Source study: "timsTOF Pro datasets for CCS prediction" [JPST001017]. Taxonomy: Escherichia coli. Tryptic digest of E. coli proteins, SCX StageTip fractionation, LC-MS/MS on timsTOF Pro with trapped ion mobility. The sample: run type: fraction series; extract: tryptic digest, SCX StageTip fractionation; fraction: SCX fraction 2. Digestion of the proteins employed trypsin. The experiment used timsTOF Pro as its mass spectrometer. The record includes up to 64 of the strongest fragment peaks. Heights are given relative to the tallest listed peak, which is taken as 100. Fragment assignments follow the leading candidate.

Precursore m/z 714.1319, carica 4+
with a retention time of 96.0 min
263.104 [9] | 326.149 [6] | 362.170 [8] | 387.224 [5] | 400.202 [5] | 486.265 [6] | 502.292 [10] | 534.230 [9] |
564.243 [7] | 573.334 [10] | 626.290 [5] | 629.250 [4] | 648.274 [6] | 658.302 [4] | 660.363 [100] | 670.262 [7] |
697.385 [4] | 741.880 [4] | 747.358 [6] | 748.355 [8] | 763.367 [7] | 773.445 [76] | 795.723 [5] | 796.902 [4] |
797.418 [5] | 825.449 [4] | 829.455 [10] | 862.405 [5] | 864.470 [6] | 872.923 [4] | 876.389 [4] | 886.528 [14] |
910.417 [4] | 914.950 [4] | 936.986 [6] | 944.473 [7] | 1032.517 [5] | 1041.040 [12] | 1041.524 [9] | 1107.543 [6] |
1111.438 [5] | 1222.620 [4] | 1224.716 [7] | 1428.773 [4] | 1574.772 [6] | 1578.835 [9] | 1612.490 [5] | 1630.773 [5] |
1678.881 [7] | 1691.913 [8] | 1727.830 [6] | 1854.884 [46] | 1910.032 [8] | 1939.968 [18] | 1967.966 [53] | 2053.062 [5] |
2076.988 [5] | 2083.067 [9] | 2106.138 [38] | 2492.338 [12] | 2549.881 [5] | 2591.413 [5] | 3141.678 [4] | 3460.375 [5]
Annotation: 660.363 (y6), 773.445 (y7), 1967.966 (b18), 1854.884 (b17), 2106.138 (y19), 1939.968 (a18), 886.528 (y8), 1041.040 (b19++), 2492.338 (y23), 573.334 (y5), 502.292 (y4), 263.104 (b2), 1578.835 (y14), 748.355 (b7), 362.170 (b3), 1910.032 (y17), 1691.913 (y15), 944.473 (b9), 1224.716 (y11), 864.470 (y24+++), 2591.413 (y24), 387.224 (y7++), 1032.517 (b19-NH3++)
Putative peptide: DFVNSGKPVFAIC[Carbamidomethyl]HGPQLLISADVIR
How sure: 99%
Modifications: carbamidomethylation on C13; Molecular formula: C129H205N35O36S; Monoisotopic mass: 2852.5007 Da; Precursor error: -0.8 ppm; Share of listed intensity explained: 67%; Bond coverage: 13 of 25; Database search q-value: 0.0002; From protein: Protein/nucleic acid deglycase 2 (yhbO, P45470); Position in protein: 92-117; Protein's organism: Escherichia coli; Neutral mass: 2852.498 Da; Stretches of unproven order: D1-F2, N4-K7, P8-V9, F10-A11, C13-G15, P16-Q17, D23-R26